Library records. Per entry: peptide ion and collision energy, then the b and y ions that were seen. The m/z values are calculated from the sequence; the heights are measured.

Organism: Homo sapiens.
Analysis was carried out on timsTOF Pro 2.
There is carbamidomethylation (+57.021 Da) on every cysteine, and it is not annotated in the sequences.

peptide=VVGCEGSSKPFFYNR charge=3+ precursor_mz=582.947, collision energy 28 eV
289.162	432 "y2"
422.211	315 "y6++"
573.291	415 "y9++"
599.294	321 "y4"
601.801	573 "y10++"
602.260	251 "b6"
666.323	415 "y11++"
746.338	520 "y12++"
746.362	584 "y5"
774.849	450 "y13++"
776.324	356 "b8"
824.383	526 "y14++"
843.415	999 "y6"
971.510	479 "y7"
1058.542	111 "y8"
1145.574	304 "y9"
1202.595	380 "y10"
1331.638	245 "y11"

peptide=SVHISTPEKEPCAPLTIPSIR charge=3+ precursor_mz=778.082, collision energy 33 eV
324.167	559 "b3"
375.235	524 "y3"
437.251	567 "b4"
448.782	638 "y8++"
472.288	383 "y4"
524.283	716 "b5"
554.785	510 "b10++"
585.372	390 "y5"
612.842	539 "y11++"
625.330	298 "b6"
683.327	602 "b12++"
686.420	227 "y6"
718.846	539 "b13++"
799.504	460 "y7"
823.914	602 "b15++"
851.426	567 "b8"
854.459	673 "y15++"
874.438	687 "b16++"
896.556	716 "y8"
904.982	999 "y16++"
930.980	531 "b17++"
948.498	255 "y17++"
967.594	439 "y9"
979.506	156 "b18++"
979.521	198 "b9"
1005.040	283 "y18++"
1108.563	680 "b10"
1224.677	71 "y11"
1436.684	404 "b13"

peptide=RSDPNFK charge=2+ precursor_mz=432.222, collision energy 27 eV
294.181	260 "y2"
359.167	999 "b3"
408.224	444 "y3"
456.220	359 "b4"
505.277	196 "y4"
570.263	500 "b5"
707.336	94 "y6"
717.331	354 "b6"

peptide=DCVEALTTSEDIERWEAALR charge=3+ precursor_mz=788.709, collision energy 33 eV
375.133	301 "b3"
430.277	491 "y4"
504.176	541 "b4"
572.317	385 "y9++"
575.213	324 "b5"
629.831	553 "y10++"
688.297	329 "b6"
737.868	407 "y12++"
788.392	352 "y13++"
789.345	435 "b7"
810.365	887 "b14++"
838.916	363 "y14++"
890.392	279 "b8"
895.458	999 "y15++"
930.976	569 "y16++"
977.424	407 "b9"
995.497	474 "y17++"
1045.032	374 "y18++"

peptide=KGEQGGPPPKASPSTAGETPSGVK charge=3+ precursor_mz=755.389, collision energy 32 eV
390.235	808 "y4"
443.225	599 "b4"
488.764	261 "b10++"
524.283	817 "b11++"
557.268	330 "b6"
565.788	973 "y12++"
567.799	999 "b12++"
588.335	209 "y6"
609.304	573 "y13++"
616.325	660 "b13++"
654.321	599 "b7"
710.365	669 "b15++"
717.378	539 "y7"
745.884	339 "b16++"
751.373	339 "b8"
757.396	808 "y16++"
838.916	817 "b18++"
845.436	652 "y9"
946.484	408 "y10"
976.521	617 "b10"
1009.993	400 "b22++"
1033.516	452 "y11"
1047.558	460 "b11"
1068.532	547 "y23++"
1130.569	191 "y12"
1134.590	434 "b12"

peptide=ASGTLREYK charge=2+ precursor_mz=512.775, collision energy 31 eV
310.176	210 "y2"
317.146	451 "b4"
430.230	406 "b5"
439.219	413 "y3"
586.331	466 "b6"
595.320	473 "y4"
708.404	856 "y5"
715.373	999 "b7"
809.452	526 "y6"
866.473	376 "y7"
878.437	390 "b8"
953.505	924 "y8"

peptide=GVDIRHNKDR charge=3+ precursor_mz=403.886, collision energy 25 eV
290.146	191 "y2"
335.175	178 "y5++"
413.226	344 "y6++"
418.241	163 "y3"
460.757	28 "b8++"
469.768	999 "y7++"
527.281	830 "y8++"
532.284	184 "y4"
541.309	188 "b5"
669.343	483 "y5"
678.368	274 "b6"
792.411	111 "b7"

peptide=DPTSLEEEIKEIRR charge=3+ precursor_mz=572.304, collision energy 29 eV
351.224	228 "y5++"
407.767	527 "y6++"
536.809	699 "y8++"
573.347	350 "y4"
601.330	333 "y9++"
657.872	228 "y10++"
701.388	999 "y11++"
751.912	782 "y12++"
800.439	439 "y13++"
814.526	322 "y6"

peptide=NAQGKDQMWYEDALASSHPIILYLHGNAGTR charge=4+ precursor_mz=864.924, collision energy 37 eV
356.678	656 "y7++"
371.678	374 "b7++"
413.220	600 "y8++"
518.268	509 "y5"
530.237	392 "b9++"
575.290	956 "y6"
611.769	545 "b10++"
712.349	472 "y7"
712.904	999 "y13++"
733.804	613 "b12++"
769.322	466 "b13++"
781.434	405 "y14++"
824.950	600 "y15++"
825.433	264 "y8"
861.383	306 "b15++"
868.466	398 "y16++"
873.388	607 "b8"
903.984	515 "y17++"
960.526	539 "y18++"
988.496	405 "y9"
996.045	564 "y19++"
1016.945	515 "b18++"
1053.558	582 "y20++"
1059.468	313 "b9"
1101.580	74 "y10"
1118.079	392 "y21++"
1199.611	319 "y22++"
1222.531	564 "b10"
1316.629	441 "b23++"
1424.801	300 "y13"